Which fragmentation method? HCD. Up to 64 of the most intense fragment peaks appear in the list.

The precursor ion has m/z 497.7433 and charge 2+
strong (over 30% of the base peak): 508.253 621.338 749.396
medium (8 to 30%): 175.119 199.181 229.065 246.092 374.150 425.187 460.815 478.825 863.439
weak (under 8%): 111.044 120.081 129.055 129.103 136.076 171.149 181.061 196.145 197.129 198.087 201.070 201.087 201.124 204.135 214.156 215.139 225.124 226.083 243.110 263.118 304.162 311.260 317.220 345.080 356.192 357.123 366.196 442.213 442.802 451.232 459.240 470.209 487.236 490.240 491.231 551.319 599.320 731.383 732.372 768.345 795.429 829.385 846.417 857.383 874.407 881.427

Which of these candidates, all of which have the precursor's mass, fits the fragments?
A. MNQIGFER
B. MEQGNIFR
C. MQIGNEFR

Candidate A. Looking at matched b and y ions, we get 10 for A, 2 for B and 3 for C.

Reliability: 0.99
Fragment annotation: 120.081 -> imm(F) | 175.119 -> y1 | 229.065 -> b2-NH3 | 243.110 -> NQ internal | 246.092 -> b2 | 304.162 -> y2 | 356.192 -> NQI internal | 357.123 -> b3-NH3 | 366.196 -> y6-H2O++ | 374.150 -> b3 | 451.232 -> y3 | 459.240 -> a4 | 470.209 -> b4-NH3 | 487.236 -> b4 | 490.240 -> y4-H2O | 491.231 -> y4-NH3 | 508.253 -> y4 | 621.338 -> y5 | 731.383 -> y6-H2O | 732.372 -> y6-NH3 | 749.396 -> y6 | 846.417 -> y7-NH3 | 863.439 -> y7